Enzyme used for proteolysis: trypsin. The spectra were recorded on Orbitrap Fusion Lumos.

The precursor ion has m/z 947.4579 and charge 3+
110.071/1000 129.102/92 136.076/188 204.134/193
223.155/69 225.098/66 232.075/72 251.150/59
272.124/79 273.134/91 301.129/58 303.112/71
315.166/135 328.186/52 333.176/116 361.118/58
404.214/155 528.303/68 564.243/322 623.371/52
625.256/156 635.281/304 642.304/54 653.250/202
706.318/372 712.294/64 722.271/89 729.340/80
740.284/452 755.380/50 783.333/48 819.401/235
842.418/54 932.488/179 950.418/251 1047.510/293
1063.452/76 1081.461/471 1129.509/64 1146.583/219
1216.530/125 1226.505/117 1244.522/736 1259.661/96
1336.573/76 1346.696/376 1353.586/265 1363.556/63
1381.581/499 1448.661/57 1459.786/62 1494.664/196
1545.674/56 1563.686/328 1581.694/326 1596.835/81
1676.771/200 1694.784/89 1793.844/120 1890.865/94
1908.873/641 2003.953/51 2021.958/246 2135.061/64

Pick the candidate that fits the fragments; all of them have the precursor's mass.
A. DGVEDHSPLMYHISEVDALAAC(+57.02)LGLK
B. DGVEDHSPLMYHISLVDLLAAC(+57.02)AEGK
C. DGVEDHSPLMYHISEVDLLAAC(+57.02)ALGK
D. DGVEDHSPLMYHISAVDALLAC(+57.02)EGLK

Selected: B, DGVEDHSPLMYHISLVDLLAAC(+57.02)AEGK. Looking at matched b and y ions, we get 13 for A, 28 for B, 14 for C and 13 for D.

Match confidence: very strong
Peak labels: y2 (204.134), y3 (333.176), y4 (404.214), y5 (564.243), y6 (635.281), y7 (706.318), y8 (819.401), y9 (932.488), y10 (1047.510), y11 (1146.583), y12 (1259.661), y13 (1346.696), y14 (1459.786), y15 (1596.835), b3 (272.124), b6 (653.250), b7 (740.284), b9 (950.418), b10 (1081.461), b11 (1244.522), b12 (1381.581), b13 (1494.664), b14 (1581.694), b15 (1694.784), b16 (1793.844), b17 (1908.873), b18 (2021.958), b19 (2135.061), y1-18 (129.102), y3-18 (315.166), b7-18 (722.271), b10-18 (1063.452), b11-18 (1226.505), b14-18 (1563.686), b15-18 (1676.771), b17-18 (1890.865), b18-18 (2003.953), a6 (625.256), a11 (1216.530), a12 (1353.586), HI-28 internal (223.155), HS internal (225.098), AC(+57.02) internal (232.075), HI internal (251.150), YH-28 internal (273.134), YH internal (301.129), AAC(+57.02) internal (303.112), LVD internal (328.186), C(+57.02)AE internal (361.118), PLMYH internal (642.304), Imm-H (110.071), Imm-Y (136.076)